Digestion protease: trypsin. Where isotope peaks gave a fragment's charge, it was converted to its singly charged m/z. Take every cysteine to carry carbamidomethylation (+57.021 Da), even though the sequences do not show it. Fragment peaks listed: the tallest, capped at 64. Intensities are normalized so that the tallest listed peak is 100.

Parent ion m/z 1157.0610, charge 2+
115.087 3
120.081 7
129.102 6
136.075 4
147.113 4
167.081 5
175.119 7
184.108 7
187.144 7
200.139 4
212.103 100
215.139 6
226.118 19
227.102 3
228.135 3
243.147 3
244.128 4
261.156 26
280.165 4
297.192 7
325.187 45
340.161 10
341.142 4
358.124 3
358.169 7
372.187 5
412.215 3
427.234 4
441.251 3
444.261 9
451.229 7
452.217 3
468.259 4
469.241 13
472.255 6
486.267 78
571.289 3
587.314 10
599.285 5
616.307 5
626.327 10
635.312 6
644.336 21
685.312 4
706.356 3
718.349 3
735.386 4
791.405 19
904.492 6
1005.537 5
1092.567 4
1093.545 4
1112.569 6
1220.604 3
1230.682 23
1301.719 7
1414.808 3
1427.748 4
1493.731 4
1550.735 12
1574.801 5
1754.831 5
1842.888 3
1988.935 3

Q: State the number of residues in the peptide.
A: Residues: 22.

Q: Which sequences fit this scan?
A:
1. PNIFSGFGGSEQSTLFGTPQNK - firm, 99%

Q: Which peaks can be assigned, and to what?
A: y1 at 147.113 | y2 at 261.156 | y4 at 486.267 | y5 at 587.314 | y6 at 644.336 | y7 at 791.405 | y8 at 904.492 | y9 at 1005.537 | y10 at 1092.567 | y14 at 1493.731 | y15 at 1550.735 | y17 at 1754.831 | y19 at 1988.935 | b2 at 212.103 | b3 at 325.187 | b4 at 472.255 | b6 at 616.307 | y1-H2O at 129.102 | y2-H2O at 243.147 | y2-NH3 at 244.128 | y3-NH3 at 372.187 | y4-H2O at 468.259 | y4-NH3 at 469.241 | y6-H2O at 626.327 | b6-NH3 at 599.285 | a2 at 184.108 | a3 at 297.192 | a4 at 444.261 | int TL-CO at 187.144 | int NI-CO at 200.139 | int TL at 215.139 | int PQ at 226.118 | int NI at 228.135 | int PQN at 340.161 | F immonium at 120.081

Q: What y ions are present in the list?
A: y1, y2, y4, y5, y6, y7, y8, y9, y10, y14, y15, y17 and y19.

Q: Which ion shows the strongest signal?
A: m/z 212.103 represents b2, namely the first 2 residues (PN), charge 1+.

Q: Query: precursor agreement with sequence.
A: Using the theoretical m/z of 1157.0609, one obtains an error of +0.1 ppm.